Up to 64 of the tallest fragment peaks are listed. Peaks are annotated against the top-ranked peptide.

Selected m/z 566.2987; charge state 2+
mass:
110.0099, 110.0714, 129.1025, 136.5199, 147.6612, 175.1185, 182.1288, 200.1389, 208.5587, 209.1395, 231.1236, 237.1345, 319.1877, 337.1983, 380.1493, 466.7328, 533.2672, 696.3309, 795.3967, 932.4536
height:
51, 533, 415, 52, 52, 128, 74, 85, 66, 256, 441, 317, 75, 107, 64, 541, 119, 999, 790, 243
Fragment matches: 110.07 imm H, 175.12 y1, 182.13 b2-H2O, 200.14 b2, 209.14 internal HV-CO, 237.13 internal HV, 319.19 b3-H2O, 337.20 b3, 466.73 y8^2, 533.27 y5, 696.33 y6, 795.40 y7, 932.45 y8
Interpretation: AKHVYSEAAR (prob. 0.99)
Mods: none
Molecular formula: C49H78N16O15
Theoretical neutral mass: 1130.5833 Da
Precursor mass error: -0.4 ppm
Explained intensity: 79%
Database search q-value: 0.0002
Protein: N-acetylgalactosamine kinase (GALK2, Q01415)
Location: 332-341
Organism: Homo sapiens

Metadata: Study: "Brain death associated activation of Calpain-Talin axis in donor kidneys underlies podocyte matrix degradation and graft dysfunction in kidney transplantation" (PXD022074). Species of origin: Homo sapiens. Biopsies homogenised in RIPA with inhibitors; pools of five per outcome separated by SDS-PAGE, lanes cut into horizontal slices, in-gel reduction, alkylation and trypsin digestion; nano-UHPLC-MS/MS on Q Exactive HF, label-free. Conditions of this sample: run type: fraction series; material: kidney cortex biopsy, pooled; fraction: gel slice 14. The digestion used trypsin. Instrument used: Q Exactive HF.